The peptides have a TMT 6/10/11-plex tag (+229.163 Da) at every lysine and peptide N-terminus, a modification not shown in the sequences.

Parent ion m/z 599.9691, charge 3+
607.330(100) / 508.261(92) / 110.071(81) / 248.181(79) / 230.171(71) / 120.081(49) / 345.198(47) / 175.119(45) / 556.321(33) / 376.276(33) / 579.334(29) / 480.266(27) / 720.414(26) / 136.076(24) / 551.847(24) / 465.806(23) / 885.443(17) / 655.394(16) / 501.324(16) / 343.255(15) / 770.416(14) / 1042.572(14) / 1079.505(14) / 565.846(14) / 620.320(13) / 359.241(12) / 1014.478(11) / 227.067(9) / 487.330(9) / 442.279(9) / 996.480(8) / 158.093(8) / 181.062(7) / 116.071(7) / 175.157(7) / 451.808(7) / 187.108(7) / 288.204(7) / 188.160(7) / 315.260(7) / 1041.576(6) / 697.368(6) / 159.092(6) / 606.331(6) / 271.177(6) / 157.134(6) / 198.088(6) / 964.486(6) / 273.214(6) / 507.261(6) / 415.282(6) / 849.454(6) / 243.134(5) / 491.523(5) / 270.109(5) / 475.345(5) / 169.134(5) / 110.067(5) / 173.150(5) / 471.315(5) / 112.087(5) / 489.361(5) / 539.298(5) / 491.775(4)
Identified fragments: 175.119 y1; 288.204 y2; 359.241 y3; 620.320 y5; 345.198 b1; 508.261 b2; 607.330 b3; 720.414 b4; 849.454 b5; 964.486 b6; 1079.505 b7; 158.093 y1-NH3; 271.177 y2-NH3; 442.279 y4-CH4SO; 556.321 y5-CH4SO; 655.394 y6-CH4SO; 770.416 y7-CH4SO; 885.443 y8-CH4SO; 480.266 a2; 579.334 a3; 112.087 imm R-NH3; 136.076 imm Y; 230.171 tag ion
Hits:
#1 DYVIEDDVNM(ox)AIR - 0.99
PTMs: oxidation on M10
Formula: C74[13C]4H125N18[15N]O27S
Mass error: +2.1 ppm
Backbone bonds with an ion: 11 of 12
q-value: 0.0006
Protein: DNA replication licensing factor MCM2 (MCM2, P49736)
Location: 784-796
Taxon: Homo sapiens
Precursor neutral mass: 1796.885 Da

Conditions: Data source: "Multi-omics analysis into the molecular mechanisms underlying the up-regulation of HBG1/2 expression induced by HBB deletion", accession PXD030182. The sample comes from Homo sapiens. The sample: strain: HUDEP2; material: cells; mixed conditions: wild type and HBB knockout. Proteins were proteolysed with trypsin. Acquisition details: instrument LTQ Orbitrap, fragmentation HCD.